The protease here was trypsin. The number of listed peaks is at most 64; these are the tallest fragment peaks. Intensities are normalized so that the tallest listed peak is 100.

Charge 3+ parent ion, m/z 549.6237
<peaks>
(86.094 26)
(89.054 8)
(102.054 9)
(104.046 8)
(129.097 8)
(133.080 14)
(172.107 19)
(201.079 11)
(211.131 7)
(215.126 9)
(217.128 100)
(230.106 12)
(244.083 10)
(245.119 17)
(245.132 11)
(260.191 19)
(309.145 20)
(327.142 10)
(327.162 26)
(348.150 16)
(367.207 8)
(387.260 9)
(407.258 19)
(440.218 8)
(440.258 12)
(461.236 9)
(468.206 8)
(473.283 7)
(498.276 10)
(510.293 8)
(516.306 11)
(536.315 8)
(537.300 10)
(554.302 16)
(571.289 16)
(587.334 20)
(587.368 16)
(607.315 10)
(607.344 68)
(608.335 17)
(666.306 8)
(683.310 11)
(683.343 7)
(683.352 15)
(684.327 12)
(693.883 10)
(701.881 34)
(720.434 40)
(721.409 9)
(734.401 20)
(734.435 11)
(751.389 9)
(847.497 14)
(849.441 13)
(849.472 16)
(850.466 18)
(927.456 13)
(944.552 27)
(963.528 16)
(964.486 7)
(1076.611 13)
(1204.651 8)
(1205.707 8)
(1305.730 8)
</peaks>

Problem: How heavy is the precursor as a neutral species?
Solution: 1645.849 Da, i.e. (m/z − 1.00728) × 3.

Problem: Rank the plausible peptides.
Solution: MIPTQLNEIAEFLK, 0.99

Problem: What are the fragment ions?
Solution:
ion	m/z
immonium L/I	86.094
immonium E	102.054
b2	245.132
y3	407.258
y4	536.315
b5	571.289
y5	607.344
y12^2+	701.881
y6	720.434
y7	849.472
b8	927.456
y8	963.528
y9	1076.611
y10	1204.651
y11	1305.730

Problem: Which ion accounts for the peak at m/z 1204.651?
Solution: The m/z 1204.651 peak is y10, meaning the last 10 residues (QLNEIAEFLK), charge 1+.